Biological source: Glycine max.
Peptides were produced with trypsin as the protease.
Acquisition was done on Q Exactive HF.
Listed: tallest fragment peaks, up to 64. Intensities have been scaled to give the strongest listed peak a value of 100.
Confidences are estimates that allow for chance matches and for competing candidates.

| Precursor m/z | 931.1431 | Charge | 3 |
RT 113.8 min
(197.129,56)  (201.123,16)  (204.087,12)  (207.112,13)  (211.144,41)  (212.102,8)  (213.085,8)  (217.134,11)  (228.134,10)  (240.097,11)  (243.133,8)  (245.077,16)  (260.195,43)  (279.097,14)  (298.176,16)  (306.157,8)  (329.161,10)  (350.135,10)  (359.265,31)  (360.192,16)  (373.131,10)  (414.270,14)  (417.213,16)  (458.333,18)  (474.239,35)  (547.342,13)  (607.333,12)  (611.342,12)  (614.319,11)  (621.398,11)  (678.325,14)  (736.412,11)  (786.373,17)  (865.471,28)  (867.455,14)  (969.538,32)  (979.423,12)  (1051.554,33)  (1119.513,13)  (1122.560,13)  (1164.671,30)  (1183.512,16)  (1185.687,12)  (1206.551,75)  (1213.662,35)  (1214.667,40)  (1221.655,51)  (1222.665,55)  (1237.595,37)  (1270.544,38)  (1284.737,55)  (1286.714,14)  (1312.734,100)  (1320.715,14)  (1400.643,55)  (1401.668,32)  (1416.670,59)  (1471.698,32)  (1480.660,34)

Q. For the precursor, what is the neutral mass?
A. 2790.407 Da, found by subtracting 1.00728 from the m/z and multiplying the difference by 3.

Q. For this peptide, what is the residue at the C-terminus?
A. Lysine [K].

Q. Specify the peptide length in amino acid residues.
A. Number of residues: 24.

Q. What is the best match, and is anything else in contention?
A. KPAHLFLDELGVAYDEQEDYVVIK (confident, 99%)

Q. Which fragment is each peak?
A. 228.134 [internal-GVA]; 260.195 [y(2)]; 306.157 [internal-PAH]; 350.135 [internal-AYD]; 359.265 [y(3)]; 458.333 [y(4)]; 547.342 [b(5)]; 611.342 [b(11)++]; 621.398 [y(5)]; 736.412 [y(6)]; 865.471 [y(7)]; 1051.554 [b(9)]; 1122.560 [y(9)]; 1221.655 [b(11)]; 1222.665 [b(11) M+1]; 1237.595 [y(10)]; 1320.715 [b(12)]; 1400.643 [y(11)]; 1471.698 [y(12)]

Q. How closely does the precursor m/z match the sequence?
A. The m/z calculates to 931.1445, so the error is -1.5 ppm.

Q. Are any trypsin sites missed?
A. None.

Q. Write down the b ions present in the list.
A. b5, b9, b11 and b12.